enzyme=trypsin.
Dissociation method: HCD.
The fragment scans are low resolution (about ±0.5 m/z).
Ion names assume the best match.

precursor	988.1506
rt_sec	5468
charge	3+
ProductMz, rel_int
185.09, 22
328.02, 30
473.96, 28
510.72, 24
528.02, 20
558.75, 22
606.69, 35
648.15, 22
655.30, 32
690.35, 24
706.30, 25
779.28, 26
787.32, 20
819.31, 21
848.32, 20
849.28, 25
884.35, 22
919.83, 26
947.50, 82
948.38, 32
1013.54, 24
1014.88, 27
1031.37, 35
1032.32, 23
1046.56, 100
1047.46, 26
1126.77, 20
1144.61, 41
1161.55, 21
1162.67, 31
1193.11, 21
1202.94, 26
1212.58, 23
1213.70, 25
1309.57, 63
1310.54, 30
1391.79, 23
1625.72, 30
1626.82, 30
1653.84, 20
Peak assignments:
y9^2 558.75
y10^2 606.69
b5 648.15
y11^2 655.30
b7 848.32
b8 947.50
b8 iso1 948.38
b9 or b18^2 1046.56
b10-NH3 1144.61
b10 1161.55
y10 1212.58
y11 1309.57
y11 iso1 1310.54
b12 1391.79
b14 1653.84
Shortlist:
1. RPC(cam)FSSLVVDETYVPPPFSDDKFIF (prob. 90%)
Modifications: carbamidomethylation on C3; Precursor error: +1.4 ppm; Backbone bonds with an ion: 8 of 24; Precursor neutral mass: 2961.430 Da; Cleavage: one end was not made by the enzyme; Order not fixed by the main ion series: R1-S5, S6-L7, V9-D10, E11-T12, Y13-V14, P17-F25